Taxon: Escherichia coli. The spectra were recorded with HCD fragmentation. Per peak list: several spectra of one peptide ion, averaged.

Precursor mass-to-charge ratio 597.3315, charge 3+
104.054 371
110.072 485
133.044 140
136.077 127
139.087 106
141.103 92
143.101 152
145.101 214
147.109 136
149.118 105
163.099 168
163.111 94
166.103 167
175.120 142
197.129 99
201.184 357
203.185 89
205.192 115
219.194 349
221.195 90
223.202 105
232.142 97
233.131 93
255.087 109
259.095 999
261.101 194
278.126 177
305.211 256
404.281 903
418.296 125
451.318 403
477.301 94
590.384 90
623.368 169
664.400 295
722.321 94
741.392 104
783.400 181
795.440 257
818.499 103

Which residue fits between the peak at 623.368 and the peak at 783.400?
The step is 160.032; cysteine (C) with carbamidomethylation has residue mass 160.031 and matches it.

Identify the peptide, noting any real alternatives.
(itraq8)-VPYMLVC(cam)GDK(itraq8) [0.99]

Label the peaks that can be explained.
[(104.054, "immonium M"), (133.044, "immonium C(cam)"), (136.077, "immonium Y"), (305.211, "cleaved tag"), (404.281, "b1"), (451.318, "y1"), (623.368, "y3"), (664.400, "b3"), (783.400, "y4"), (795.440, "b4")]

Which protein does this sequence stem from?
Threonine--tRNA ligase (thrS, P0A8M3), residues 590 to 599.

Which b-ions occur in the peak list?
b1, b3 and b4.

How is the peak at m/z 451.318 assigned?
That peak, m/z 451.318, is y1: the last residue (K), charge 1+.

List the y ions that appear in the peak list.
y1, y3 and y4.